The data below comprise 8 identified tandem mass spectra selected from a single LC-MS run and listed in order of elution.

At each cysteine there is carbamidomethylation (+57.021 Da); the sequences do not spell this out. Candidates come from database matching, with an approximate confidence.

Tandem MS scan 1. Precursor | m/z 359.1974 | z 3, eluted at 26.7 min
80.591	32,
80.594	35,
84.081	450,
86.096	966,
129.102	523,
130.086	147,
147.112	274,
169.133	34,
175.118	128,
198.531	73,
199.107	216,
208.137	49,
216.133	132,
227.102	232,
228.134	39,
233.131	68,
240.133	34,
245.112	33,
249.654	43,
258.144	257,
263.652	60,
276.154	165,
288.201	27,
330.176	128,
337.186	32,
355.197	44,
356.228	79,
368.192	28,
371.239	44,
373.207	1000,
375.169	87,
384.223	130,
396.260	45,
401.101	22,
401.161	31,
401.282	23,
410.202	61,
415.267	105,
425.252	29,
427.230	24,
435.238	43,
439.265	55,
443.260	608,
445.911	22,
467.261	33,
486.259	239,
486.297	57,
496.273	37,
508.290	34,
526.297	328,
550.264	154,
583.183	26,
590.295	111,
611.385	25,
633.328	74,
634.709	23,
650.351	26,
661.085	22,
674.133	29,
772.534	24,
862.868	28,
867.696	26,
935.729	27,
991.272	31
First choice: SKGGIM[Oxidation]IPEK (prob. 99%)
Fragment assignments:
Imm-K-NH3	84.081
Imm-L/I	86.096
y1-H2O	129.102
y1-NH3	130.086
y1	147.112
b2-NH3	199.107
b2	216.133
internal PE	227.102
internal GGI	228.134
y2-H2O	258.144
y2	276.154
b4	330.176
y3-H2O	355.197
internal KGGI	356.228
y3	373.207
internal GGIM[Oxidation]	375.169
a5	415.267
b5-H2O	425.252
b5	443.260
y9-NH3 2+	486.259
b6	590.295
y5	633.328
Likely also present: SKNPVDM[Oxidation]LR [z=3] - y1 175.118, y2 288.201, b4 427.230, y3 435.238, b5 526.297, y4 550.264

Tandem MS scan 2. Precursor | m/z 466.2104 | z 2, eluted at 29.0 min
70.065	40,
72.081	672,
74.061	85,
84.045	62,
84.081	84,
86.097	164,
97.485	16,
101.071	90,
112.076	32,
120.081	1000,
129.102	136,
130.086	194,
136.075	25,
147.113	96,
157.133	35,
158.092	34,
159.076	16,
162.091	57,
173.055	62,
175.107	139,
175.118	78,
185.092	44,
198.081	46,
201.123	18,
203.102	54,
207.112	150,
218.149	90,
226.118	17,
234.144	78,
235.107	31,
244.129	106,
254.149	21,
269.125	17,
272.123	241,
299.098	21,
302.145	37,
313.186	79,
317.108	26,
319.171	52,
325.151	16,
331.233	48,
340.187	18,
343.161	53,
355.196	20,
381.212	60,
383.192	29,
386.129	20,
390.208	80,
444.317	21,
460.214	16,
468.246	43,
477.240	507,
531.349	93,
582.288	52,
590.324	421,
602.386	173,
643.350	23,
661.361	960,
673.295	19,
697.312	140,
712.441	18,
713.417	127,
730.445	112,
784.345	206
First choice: FSDNSFSK (prob. 99%)
Fragment assignments:
Imm-K-NH3	84.081
Imm-F	120.081
y1-H2O	129.102
y1-NH3	130.086
y1	147.113
a2	207.112
y2	234.144
b2	235.107
internal SDN-H2O	299.098
internal SDN	317.108
y3	381.212
y4	468.246
y5	582.288
y6	697.312
y7	784.345
Likely also present: DGVALSAGSR [z=2] - b2 173.055, y1 175.118, b3 272.123, y3 319.171, b4 343.161, y4 390.208, y5 477.240, y6 590.324, y7 661.361

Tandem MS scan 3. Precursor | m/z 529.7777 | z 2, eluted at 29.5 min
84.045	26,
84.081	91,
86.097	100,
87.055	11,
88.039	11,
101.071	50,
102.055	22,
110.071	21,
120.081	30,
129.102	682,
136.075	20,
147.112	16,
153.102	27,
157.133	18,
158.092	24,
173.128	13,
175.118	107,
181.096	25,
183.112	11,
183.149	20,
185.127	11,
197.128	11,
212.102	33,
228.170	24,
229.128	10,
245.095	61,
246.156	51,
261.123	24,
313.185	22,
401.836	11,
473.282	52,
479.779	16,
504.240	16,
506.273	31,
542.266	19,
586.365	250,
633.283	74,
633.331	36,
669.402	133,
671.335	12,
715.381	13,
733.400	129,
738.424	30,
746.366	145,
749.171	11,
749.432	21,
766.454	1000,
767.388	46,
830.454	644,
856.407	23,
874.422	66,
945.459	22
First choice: LAQIEEEAR (prob. 99%)
Fragment assignments:
Imm-E-H2O	84.045
Imm-L/I	86.097
Imm-Q	101.071
Imm-E	102.055
a2	157.133
y1-NH3	158.092
y1	175.118
b2	185.127
y2-NH3	229.128
y2	246.156
b3	313.185
y4	504.240
y5	633.283
y6	746.366
y7-H2O	856.407
y7	874.422
y8	945.459
Likely also present: VKPM[Oxidation]LNIAR [z=2] - b2 228.170, y4 473.282, y5 586.365, y6 733.400, y7 830.454

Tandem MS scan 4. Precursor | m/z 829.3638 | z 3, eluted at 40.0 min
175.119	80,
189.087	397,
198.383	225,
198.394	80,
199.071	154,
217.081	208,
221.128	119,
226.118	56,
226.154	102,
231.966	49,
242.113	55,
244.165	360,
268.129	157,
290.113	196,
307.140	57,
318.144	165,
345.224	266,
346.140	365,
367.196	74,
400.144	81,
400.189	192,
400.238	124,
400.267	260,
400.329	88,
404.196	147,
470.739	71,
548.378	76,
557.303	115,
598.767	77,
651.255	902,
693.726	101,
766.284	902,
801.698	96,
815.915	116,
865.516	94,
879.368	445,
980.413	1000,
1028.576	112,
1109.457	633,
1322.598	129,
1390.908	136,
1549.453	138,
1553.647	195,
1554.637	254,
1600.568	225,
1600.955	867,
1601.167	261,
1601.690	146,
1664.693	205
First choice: DTFGPSTVQSNDKETIDSCCPK (prob. 90%)
Fragment assignments:
a2	189.087
b2-H2O	199.071
b2	217.081
y2-H2O	226.154
internal GPS	242.113
y2	244.165
b3-H2O	346.140
y3	404.196
y5	651.255
y6	766.284
y7	879.368
y8	980.413
y9	1109.457
y13	1553.647
y13 iso1	1554.637
y14-NH3	1664.693

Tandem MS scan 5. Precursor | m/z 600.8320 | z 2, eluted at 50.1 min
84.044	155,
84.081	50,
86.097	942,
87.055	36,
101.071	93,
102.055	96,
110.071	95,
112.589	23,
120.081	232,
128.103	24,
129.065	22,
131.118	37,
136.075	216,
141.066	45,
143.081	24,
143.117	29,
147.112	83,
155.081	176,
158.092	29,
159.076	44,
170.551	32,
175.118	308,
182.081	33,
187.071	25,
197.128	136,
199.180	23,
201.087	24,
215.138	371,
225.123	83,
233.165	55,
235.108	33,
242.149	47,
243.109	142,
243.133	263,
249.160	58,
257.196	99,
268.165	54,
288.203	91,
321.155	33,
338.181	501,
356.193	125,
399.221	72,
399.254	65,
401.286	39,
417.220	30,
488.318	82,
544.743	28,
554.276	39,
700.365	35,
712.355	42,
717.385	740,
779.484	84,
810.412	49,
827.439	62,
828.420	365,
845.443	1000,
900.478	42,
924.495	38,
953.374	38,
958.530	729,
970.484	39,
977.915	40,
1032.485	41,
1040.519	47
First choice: ELLQDNSLIR (prob. 99%)
Fragment assignments:
Imm-E-H2O	84.044
Imm-L/I	86.097
Imm-N	87.055
Imm-Q	101.071
a1	102.055
y1-NH3	158.092
y1	175.118
a2	215.138
b2-H2O	225.123
internal LQ	242.149
b2	243.133
y2	288.203
y3	401.286
y4	488.318
y6-NH3	700.365
y6	717.385
y7-H2O	827.439
y7-NH3	828.420
y7	845.443
y8	958.530

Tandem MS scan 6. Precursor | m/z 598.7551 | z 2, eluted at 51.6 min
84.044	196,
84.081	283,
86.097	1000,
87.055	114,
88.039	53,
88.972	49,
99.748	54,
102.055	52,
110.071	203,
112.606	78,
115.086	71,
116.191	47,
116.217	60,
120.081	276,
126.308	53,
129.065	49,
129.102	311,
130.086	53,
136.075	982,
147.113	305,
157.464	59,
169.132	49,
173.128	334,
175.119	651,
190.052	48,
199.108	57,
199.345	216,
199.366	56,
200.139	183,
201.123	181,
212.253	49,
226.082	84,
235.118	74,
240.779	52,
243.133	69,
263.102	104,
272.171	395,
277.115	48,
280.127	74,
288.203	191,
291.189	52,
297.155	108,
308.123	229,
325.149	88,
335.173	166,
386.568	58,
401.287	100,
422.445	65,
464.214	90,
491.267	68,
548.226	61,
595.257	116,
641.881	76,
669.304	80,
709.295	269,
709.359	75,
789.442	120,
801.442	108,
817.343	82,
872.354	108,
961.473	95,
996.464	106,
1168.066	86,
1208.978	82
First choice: [Gln->pyro-Glu]-QNVYNMEGMK (prob. 99%)
Fragment assignments:
a1	84.044
Imm-K-NH3	84.081
Imm-N	87.055
Imm-E	102.055
y1-H2O	129.102
y1-NH3	130.086
Imm-Y	136.075
y1	147.113
b2	226.082
a3	297.155
b3-NH3	308.123
b3	325.149
y3	335.173
y4	464.214
y5	595.257
y6	709.295
y7	872.354

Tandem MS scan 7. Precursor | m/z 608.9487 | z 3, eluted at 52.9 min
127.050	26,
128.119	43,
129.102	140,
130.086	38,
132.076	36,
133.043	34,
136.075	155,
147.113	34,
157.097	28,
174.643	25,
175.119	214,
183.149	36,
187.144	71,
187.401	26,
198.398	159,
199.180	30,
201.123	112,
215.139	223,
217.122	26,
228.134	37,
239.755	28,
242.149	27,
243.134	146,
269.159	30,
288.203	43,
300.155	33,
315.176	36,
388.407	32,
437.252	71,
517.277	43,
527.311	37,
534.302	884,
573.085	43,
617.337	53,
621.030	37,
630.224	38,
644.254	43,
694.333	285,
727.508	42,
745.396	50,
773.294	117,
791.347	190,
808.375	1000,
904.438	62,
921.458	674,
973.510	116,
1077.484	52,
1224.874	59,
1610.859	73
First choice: LEGDDSSSILNCPVYR (prob. 99%)
Fragment assignments:
Imm-C(cam)	133.043
Imm-Y	136.075
y1	175.119
internal SI	201.123
a2	215.139
internal LN	228.134
b2	243.134
b3	300.155
y3	437.252
y4-NH3	517.277
y4	534.302
y5	694.333
b8-H2O	773.294
y6-NH3	791.347
y6	808.375
y7-NH3	904.438
y7	921.458

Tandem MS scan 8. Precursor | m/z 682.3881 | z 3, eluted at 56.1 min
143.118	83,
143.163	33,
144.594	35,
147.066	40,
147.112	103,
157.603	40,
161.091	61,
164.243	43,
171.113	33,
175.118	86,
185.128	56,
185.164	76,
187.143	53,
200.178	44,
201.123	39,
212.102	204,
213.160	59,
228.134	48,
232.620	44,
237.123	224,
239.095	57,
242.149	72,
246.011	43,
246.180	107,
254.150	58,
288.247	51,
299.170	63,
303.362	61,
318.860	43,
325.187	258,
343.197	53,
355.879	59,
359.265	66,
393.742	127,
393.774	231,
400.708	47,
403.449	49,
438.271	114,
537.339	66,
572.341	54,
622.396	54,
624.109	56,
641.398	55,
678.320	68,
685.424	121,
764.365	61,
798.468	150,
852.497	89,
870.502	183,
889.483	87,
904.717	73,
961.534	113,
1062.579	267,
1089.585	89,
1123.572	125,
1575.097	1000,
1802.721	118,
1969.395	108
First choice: KQITTIQGITYDPNIIVK (prob. 90%)
Fragment assignments:
y1	147.112
y2	246.180
internal IQG	299.170
internal PNI	325.187
internal QIT	343.197
y3	359.265
internal PNII	438.271
internal PNIIV	537.339
b5	572.341
b6	685.424
y7	798.468
b8-H2O	852.497
b8	870.502
y8	961.534
y9	1062.579

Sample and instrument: Species: Schistosoma mansoni. Experimental condition: material: esophageal fragment of adult worm; time: adult, 45 days after mouse infection. Peptides were generated by digestion with trypsin. Note that the instrument was Q Exactive HF.